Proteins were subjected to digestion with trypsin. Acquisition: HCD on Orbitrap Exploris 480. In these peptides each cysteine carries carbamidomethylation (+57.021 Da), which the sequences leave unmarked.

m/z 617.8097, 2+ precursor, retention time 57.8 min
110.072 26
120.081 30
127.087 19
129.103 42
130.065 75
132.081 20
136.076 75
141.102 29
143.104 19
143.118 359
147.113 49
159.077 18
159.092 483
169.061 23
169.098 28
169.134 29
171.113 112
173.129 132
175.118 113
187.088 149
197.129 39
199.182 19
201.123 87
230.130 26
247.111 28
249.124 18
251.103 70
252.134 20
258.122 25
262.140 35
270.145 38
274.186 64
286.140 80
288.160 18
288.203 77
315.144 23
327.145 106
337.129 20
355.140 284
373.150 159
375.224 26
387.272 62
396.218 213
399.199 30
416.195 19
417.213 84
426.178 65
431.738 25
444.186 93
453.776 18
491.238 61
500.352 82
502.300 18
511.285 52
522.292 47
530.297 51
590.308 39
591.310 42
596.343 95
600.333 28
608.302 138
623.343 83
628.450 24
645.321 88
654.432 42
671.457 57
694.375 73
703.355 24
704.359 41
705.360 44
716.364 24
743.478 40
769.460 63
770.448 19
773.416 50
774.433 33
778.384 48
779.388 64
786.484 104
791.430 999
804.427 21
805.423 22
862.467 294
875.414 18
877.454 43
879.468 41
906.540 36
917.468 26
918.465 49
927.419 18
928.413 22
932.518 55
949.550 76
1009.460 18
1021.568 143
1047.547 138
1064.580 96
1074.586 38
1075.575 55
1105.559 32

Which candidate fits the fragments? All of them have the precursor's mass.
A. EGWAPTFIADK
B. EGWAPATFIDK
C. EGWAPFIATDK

Final answer: B, EGWAPATFIDK. Number of matched b and y ions: 10 for A, 13 for B and 10 for C.

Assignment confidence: firm, 99%
Matched peaks: F immonium = 120.081, y1-H2O = 129.103, internal AP-CO = 141.102, y1 = 147.113, a2 = 159.077, W immonium = 159.092, b2-H2O = 169.061, internal AP = 169.098, internal WA-CO = 230.130, internal TF = 249.124, internal PAT-H2O = 252.134, internal WA = 258.122, y2 = 262.140, internal PAT = 270.145, internal GWA = 315.144, b3-H2O = 355.140, b3 = 373.150, y3 = 375.224, y7++ = 396.218, a4 = 416.195, internal PATF = 417.213, b4-H2O = 426.178, y8++ = 431.738, b4 = 444.186, y4 = 522.292, internal PATFI = 530.297, y5 = 623.343, internal PATFID = 645.321, y6 = 694.375, y7-H2O = 773.416, y7 = 791.430, y8 = 862.467, y10 = 1105.559
Probable second peptide in the scan: SLSSSLQAPVVSTVGMQR [z=3] - y1 = 175.118, b2 = 201.123, y4 = 491.238, y5 = 590.308, y7 = 778.384, y8 = 877.454